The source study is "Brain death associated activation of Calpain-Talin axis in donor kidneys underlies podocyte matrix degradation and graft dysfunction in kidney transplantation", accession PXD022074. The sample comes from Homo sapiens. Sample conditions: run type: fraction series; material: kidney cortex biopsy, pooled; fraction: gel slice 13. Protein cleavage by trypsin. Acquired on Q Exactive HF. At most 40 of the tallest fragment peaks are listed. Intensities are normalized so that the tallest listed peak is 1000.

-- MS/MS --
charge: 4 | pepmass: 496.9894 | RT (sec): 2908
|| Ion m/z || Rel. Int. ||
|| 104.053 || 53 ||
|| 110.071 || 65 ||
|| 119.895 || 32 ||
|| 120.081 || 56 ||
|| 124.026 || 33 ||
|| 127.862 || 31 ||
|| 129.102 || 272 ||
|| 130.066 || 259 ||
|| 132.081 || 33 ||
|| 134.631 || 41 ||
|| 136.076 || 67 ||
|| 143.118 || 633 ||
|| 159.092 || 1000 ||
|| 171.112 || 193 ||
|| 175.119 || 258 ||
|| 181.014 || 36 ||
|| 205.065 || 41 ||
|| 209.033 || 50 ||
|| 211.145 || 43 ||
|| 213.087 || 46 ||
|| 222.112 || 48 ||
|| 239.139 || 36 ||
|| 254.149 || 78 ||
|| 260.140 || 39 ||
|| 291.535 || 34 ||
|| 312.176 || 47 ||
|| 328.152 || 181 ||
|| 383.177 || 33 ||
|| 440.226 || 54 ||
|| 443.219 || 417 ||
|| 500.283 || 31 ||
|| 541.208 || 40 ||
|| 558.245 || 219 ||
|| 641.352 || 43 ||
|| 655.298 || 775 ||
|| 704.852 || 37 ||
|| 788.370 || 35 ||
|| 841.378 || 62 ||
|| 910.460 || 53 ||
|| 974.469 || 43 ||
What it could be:
1) AVMGAM[Oxidation]KPGVWWPDMHR	55%
2) AVM[Oxidation]GAMKPGVWWPDMHR	40%
Protein match: Xaa-Pro dipeptidase (PEPD, P12955)
Organism: Homo sapiens
Neutral mass: 1983.928 Da
Annotated peaks, assuming the first: y(1) = 175.119, y(2) = 312.176, y(3) = 443.219, y(3)(2+) = 222.112, y(4) = 558.245, y(5) = 655.298, y(5)(2+) = 328.152, y(6) = 841.378, y(11)(2+) = 704.852, b(2) = 171.112, a(2) = 143.118, int PD = 213.087, int PGV = 254.149, int PGVW = 440.226, imm M = 104.053, imm H = 110.071, imm W = 159.092